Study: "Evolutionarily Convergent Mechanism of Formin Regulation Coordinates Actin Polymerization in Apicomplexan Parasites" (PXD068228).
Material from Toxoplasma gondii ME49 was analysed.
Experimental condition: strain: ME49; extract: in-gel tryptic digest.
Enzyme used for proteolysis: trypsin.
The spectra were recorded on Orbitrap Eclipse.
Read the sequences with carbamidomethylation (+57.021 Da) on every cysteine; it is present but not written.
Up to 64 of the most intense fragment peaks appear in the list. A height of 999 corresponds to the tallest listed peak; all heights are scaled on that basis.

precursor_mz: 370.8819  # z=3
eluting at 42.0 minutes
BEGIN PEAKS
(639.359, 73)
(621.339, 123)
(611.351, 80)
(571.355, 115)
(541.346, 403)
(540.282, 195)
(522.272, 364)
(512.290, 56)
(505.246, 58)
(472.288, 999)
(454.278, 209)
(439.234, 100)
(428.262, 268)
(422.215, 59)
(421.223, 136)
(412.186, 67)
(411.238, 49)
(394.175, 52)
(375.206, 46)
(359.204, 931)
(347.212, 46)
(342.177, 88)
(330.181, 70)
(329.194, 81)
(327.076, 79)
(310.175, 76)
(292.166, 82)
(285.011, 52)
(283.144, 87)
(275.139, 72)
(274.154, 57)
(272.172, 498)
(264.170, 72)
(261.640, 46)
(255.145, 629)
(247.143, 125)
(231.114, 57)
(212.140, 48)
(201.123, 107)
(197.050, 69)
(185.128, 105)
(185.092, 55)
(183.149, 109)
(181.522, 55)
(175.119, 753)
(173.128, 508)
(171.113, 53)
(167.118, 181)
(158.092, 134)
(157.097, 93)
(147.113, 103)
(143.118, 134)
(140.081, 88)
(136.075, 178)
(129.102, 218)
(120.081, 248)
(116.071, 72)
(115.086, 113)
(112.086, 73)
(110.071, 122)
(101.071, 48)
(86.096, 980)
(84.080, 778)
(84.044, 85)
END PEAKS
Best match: KYFTVLSPR (99%)
Modifications: none
Elemental formula: C53H83N13O13
Calculated mass: 1109.6233 Da
Precursor error: +0.5 ppm
Bond coverage: 7 of 8
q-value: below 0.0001
Protein: Arginine decarboxylase (TGME49_280700, A0A125YK43)
Precursor neutral mass: 1109.624 Da
Ions assigned: 84.08 is imm(K-NH3), 86.10 is imm(L/I), 112.09 is imm(R-NH3), 120.08 is imm(F), 136.08 is imm(Y), 157.10 is int. SP-CO, 158.09 is y1-NH3+, 173.13 is int. TV-CO, 175.12 is y1+, 185.09 is int. SP, 201.12 is int. TV, 255.15 is y2-NH3+, 261.64 is b4-H2O++, 264.17 is a2+, 272.17 is y2+, 274.15 is b2-H2O+, 275.14 is b2-NH3+, 292.17 is b2+, 342.18 is y3-NH3+, 359.20 is y3+, 394.18 is int. YFT-H2O, 411.24 is a3+, 412.19 is int. YFT, 421.22 is b3-H2O+, 439.23 is b3+, 454.28 is y4-H2O+, 472.29 is y4+, 512.29 is a4+, 522.27 is b4-H2O+, 540.28 is b4+, 571.36 is y5+, 621.34 is b5-H2O+